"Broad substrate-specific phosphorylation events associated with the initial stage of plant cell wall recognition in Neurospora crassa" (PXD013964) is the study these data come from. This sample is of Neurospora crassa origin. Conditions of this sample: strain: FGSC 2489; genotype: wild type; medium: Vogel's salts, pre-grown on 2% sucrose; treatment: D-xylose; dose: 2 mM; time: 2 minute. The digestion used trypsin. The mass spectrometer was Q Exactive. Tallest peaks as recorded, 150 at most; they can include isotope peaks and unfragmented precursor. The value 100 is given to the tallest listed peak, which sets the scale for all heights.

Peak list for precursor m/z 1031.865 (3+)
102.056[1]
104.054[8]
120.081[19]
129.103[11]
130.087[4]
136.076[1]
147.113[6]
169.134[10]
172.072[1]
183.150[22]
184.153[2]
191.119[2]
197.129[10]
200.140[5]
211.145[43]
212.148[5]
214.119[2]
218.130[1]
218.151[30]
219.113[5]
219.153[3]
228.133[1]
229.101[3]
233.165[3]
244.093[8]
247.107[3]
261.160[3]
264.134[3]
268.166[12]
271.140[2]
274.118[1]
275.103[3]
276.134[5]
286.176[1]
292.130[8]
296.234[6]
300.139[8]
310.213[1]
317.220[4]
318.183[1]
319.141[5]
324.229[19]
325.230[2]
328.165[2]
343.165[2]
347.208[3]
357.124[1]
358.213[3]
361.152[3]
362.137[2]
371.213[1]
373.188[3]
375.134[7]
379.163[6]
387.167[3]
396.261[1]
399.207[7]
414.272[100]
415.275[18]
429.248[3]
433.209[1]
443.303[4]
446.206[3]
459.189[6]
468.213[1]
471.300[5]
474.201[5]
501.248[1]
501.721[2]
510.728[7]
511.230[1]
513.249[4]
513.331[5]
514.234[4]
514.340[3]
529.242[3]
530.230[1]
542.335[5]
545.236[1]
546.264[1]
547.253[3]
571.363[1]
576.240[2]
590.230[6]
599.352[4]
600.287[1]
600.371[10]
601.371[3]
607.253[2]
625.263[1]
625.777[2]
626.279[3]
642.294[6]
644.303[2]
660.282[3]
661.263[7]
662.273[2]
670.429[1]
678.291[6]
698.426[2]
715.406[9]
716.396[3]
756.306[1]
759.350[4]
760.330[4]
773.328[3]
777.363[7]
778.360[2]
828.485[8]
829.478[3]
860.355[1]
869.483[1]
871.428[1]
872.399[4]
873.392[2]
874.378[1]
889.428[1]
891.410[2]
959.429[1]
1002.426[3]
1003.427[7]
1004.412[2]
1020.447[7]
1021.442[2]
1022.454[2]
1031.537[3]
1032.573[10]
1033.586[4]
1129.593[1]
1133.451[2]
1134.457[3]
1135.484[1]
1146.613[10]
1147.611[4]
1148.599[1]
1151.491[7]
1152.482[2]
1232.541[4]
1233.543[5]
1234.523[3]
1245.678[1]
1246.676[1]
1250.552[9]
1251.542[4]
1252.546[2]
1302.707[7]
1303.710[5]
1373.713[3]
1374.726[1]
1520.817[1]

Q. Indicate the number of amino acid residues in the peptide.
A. Residue count: 29.

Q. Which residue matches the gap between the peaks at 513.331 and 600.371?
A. Observed difference: 87.040. Matching residue: serine (S). Residue mass: 87.032.

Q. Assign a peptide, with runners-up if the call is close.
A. QYSPMAVNEMVPLIFAGVNGFLDSVPVAK
Chance of being right: 99%
Next best: n/a

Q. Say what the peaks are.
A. y4 (414.272), internal PL (211.145), y2 (218.151), internal PL-CO (183.150), internal PLI (324.229), immonium F (120.081), y4 isotope (415.275), internal PVA (268.166), y1-H2O (129.103), internal VP (197.129), y6 (600.371), y11 (1146.613), internal VP-CO (169.134), b11 (1250.552), y7 (715.406), y8 (828.485), internal PMA (300.139), immonium M (104.054), internal NE (244.093), b2 (292.130), b6-NH3 (661.263), b9-NH3 (1003.427), internal NEM (375.134), b9 (1020.447), b7 (777.363), internal PMAV (399.207), b10 (1151.491), y13 (1302.707), b6 (678.291), b5-NH3 (590.230), b3 (379.163), internal PMAVNE (642.294), y1 (147.113), b4-NH3 (459.189), y2-H2O (200.140), b11-NH3 (1233.543), internal PL isotope (212.148), internal PLIF (471.300), internal VNEM (474.201), internal NGF (319.141), y5 (513.331), internal PLIFA (542.335), internal FA (219.113), internal FAG (276.134), y13 isotope (1303.710), internal PMAVN (513.249), y3 (317.220), b7-NH3 (760.330), b7-H2O (759.350), b11-H2O (1232.541), y1-NH3 (130.087), internal PLIFAG (599.352), y11 isotope (1147.611), internal PM (229.101), y2 isotope (219.153), a2 (264.134), internal IF-CO (233.165), internal IF (261.160), b2-NH3 (275.103), b10-NH3 (1134.457), b6-H2O (660.282), b9-H2O (1002.426), b3-H2O (361.152), y6 isotope (601.371), b3-NH3 (362.137), internal GVN (271.140), b9 isotope (1021.442), internal PL-CO isotope (184.153), internal GVNG (328.165), b5 (607.253), internal VN (214.119), internal FA-CO (191.119), internal PLI isotope (325.230), b8 (891.410), b9 2nd isotope (1022.454), internal VNE (343.165), b7 isotope (778.360), internal AGV (228.133), immonium Y (136.076), internal NG (172.072), y11-NH3 (1129.593), y12 (1245.678), internal GFLD (433.209), y15 (1520.817), internal VPL (310.213), y12 isotope (1246.676), y4-H2O (396.261), immonium E (102.056), b2-H2O (274.118), internal NEM-H2O (357.124), b8-NH3 (874.378), internal GFL (318.183)

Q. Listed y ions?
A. y1, y2, y3, y4, y5, y6, y7, y8, y11, y12, y13 and y15.